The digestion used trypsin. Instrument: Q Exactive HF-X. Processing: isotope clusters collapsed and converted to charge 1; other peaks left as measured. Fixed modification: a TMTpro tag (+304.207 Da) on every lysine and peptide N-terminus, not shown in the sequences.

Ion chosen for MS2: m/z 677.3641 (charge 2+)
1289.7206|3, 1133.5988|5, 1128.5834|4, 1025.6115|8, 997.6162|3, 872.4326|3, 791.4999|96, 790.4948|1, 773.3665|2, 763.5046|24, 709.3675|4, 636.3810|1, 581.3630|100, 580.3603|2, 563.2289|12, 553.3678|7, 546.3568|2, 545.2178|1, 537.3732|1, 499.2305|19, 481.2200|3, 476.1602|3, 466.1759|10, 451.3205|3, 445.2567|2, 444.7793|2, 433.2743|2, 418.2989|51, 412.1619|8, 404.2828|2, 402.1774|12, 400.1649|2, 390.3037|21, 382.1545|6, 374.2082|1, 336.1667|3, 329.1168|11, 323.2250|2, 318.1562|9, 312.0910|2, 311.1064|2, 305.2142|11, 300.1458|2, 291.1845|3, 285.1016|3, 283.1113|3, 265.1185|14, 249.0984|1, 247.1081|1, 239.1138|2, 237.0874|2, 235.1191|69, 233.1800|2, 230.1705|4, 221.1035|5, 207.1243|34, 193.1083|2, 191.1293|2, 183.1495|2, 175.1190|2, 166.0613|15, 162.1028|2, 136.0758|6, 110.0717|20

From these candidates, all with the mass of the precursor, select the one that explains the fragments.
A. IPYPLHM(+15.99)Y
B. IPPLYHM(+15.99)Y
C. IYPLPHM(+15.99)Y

C fits best. Number of matched b and y ions: 4 for A, 4 for B and 8 for C.

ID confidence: almost certain
Identified fragments: imm. H 110.0717; imm. Y 136.0758; PH-CO internal 207.1243; PH internal 235.1191; y2-CH4SO 265.1185; HM(+15.99) internal 285.1016; whole tag 305.2142; y2-H2O 311.1064; y2 329.1168; YPL internal 374.2082; PHM(+15.99) internal 382.1545; a1 390.3037; y3-CH4SO 402.1774; b1 418.2989; PLPH internal 445.2567; y3 466.1759; y4-CH4SO 499.2305; y4-H2O 545.2178; a2 553.3678; y4 563.2289; b2 581.3630; y6-CH4SO 709.3675; a4 763.5046; y6 773.3665; b4 791.4999; y7-CH4SO 872.4326; a6 997.6162; b6 1025.6115